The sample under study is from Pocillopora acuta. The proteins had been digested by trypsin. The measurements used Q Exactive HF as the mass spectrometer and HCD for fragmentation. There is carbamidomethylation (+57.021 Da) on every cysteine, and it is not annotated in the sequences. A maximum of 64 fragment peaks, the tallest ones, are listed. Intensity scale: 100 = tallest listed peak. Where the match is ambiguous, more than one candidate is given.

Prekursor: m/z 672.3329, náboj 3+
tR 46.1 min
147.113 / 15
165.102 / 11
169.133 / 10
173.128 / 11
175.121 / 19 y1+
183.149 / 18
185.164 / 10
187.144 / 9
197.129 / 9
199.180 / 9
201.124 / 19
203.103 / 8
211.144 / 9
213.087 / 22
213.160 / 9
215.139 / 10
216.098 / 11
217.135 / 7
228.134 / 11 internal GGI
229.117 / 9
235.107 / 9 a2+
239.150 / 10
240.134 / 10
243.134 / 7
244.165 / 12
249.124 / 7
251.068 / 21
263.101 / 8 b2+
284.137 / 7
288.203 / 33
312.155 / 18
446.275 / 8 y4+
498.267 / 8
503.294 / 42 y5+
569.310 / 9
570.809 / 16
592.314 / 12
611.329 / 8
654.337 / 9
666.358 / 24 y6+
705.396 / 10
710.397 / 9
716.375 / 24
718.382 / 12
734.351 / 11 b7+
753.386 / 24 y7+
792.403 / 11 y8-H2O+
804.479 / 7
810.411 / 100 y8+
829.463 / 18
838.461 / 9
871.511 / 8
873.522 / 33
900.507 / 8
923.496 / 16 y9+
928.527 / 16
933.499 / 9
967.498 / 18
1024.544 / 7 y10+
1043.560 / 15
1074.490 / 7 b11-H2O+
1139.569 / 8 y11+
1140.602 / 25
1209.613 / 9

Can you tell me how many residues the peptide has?
20 residues long.

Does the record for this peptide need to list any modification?
None to report.

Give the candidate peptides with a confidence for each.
{"FDGGILMAADTLGSYGSLAR": "secure"}

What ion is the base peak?
m/z 810.411: y8+, the last 8 residues (GSYGSLAR), charge 1+.

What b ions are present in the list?
b2 and b7.